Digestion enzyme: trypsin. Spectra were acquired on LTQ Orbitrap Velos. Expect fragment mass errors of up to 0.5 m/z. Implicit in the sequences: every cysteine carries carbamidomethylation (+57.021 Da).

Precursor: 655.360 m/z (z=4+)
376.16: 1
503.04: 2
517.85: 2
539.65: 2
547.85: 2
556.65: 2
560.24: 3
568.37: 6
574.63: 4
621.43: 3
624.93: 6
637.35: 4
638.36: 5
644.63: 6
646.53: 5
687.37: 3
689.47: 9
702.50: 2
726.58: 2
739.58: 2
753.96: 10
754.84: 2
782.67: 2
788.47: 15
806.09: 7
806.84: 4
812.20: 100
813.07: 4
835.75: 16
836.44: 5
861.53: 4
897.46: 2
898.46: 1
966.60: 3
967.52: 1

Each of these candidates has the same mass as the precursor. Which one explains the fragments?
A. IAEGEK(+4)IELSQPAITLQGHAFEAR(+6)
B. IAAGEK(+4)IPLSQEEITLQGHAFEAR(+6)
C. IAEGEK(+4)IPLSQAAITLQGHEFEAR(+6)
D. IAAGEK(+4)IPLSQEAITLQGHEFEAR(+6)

Option: B; peptide: IAAGEK(+4)IPLSQEEITLQGHAFEAR(+6). Series b and y, matched ions: 6 for A, 19 for B, 7 for C and 16 for D.

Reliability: 99%
Matched peaks: y22 3+ 812.20, y23 3+ 835.75, y21 3+ 788.47, y13 2+ 753.96, y12 2+ 689.47, y11 2+ 624.93, y10 2+ 568.37, y15 2+ 861.53, b12 2+ 621.43, b7 687.37, b9 897.46, b9 isotope 898.46